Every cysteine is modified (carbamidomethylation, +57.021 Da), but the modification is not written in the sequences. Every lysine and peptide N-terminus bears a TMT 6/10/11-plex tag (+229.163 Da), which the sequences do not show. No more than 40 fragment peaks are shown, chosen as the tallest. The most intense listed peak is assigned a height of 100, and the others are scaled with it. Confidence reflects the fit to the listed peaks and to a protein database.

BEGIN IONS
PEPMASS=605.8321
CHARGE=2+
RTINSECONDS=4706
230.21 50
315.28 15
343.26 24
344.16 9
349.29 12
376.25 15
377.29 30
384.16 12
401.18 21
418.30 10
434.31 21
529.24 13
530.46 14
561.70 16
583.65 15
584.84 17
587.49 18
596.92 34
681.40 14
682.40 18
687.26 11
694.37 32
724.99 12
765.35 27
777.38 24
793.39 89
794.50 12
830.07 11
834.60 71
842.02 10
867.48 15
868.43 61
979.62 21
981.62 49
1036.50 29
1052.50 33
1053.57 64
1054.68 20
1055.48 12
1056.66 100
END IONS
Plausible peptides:
#1 FGPYVWGR 99%
Precursor mass error: -0.1 ppm
Neutral mass: 1209.650 Da
Peptide ends: one end was not made by the enzyme
Stretches of unproven order: P3-Y4
Labelled peaks:
349.29  a1
377.29  b1
401.18  y3-NH3
418.30  y3
434.31  b2
596.92  prec-H2O^2
694.37  b4
777.38  y6
793.39  b5
794.50  b5 M+1
834.60  y7
979.62  b6
1036.50  b7

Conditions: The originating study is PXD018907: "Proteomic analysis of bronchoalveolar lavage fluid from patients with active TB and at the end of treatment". Organism of origin: Homo sapiens. BALF supernatant filtered, concentrated, albumin/IgG depleted, acetone precipitated, FASP trypsin digestion, TMT 10-plex labelling, pooled, C18 StageTip high-pH fractionation (10 fractions); nanoLC C18, Orbitrap Fusion Lumos, positive DDA SPS-MS3. Digestion enzyme: trypsin. MS instrument: Orbitrap Fusion Lumos | fragmentation: CID. Fragment masses are of low resolution, good to about 0.5 m/z.